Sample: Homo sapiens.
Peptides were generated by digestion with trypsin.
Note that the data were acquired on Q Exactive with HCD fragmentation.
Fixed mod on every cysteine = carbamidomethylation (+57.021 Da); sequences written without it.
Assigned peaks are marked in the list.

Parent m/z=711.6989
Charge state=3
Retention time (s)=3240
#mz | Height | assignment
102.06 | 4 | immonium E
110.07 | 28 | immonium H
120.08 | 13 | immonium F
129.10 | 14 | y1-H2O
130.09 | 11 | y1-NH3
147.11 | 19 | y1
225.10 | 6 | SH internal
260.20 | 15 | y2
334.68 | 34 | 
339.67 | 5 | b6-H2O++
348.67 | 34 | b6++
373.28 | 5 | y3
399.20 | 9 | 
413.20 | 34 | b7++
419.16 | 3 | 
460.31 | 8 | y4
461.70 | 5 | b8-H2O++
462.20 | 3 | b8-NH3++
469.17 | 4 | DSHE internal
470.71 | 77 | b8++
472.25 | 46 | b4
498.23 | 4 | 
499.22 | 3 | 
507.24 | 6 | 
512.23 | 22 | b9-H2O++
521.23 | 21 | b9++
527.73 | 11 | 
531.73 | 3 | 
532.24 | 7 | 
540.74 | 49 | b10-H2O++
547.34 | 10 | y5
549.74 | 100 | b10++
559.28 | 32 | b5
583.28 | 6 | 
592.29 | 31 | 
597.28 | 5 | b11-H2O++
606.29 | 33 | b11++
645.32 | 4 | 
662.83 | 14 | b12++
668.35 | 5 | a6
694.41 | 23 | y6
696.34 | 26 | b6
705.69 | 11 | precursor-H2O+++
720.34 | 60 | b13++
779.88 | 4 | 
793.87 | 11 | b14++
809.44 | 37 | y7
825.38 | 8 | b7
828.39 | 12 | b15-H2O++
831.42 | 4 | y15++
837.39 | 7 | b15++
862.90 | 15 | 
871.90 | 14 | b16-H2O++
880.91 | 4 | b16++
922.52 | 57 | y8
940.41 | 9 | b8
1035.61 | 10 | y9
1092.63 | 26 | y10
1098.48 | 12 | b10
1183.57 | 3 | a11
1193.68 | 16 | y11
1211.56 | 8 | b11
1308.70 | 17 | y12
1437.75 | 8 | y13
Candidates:
  RISDSHEDTGILDFSSLLK (99%)
Formula: C92H149N25O33
Cleavages seen: 15 of 18
Protein match: Myosin-binding protein C, cardiac-type (MYBPC3, Q14896)
Residues: 282-300
Species: Homo sapiens
Stretches of unproven order: R1-D4